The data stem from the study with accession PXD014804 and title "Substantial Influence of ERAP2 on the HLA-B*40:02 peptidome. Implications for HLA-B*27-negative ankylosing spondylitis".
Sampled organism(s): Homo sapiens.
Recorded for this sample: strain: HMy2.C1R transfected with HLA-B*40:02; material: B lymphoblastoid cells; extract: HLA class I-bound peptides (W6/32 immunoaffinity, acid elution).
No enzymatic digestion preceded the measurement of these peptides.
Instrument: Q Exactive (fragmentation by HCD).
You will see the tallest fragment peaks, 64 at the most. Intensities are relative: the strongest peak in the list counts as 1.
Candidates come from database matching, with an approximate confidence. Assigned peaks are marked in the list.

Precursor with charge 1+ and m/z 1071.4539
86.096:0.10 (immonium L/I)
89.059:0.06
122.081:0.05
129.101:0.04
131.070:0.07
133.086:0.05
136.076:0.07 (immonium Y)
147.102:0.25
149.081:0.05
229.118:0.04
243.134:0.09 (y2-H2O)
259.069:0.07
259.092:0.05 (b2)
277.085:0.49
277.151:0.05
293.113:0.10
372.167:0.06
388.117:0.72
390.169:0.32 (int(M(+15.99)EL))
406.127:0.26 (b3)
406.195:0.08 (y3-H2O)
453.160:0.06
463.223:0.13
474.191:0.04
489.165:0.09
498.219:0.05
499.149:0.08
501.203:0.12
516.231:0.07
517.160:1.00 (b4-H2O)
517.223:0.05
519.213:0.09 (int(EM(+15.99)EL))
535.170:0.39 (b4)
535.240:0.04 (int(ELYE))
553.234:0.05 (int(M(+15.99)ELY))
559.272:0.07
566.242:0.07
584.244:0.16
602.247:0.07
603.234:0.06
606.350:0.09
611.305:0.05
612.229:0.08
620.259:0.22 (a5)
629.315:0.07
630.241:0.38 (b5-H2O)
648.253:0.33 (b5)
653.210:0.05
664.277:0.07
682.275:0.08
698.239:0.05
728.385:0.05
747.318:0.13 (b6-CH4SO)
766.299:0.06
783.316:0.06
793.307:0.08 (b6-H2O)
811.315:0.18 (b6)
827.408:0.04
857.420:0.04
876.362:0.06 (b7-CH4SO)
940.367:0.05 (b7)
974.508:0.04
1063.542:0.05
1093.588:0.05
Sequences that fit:
- EEM(+15.99)ELYEL - confident, 99%
Elemental formula: C46H70N8O19S
Calculated mass: 1070.4478 Da
Mass error: -1.1 ppm
Share of listed intensity explained: 49%
Cleavages seen: 6 of 7
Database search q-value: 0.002
Measured neutral mass: 1070.447 Da
Order not fixed by the main ion series: none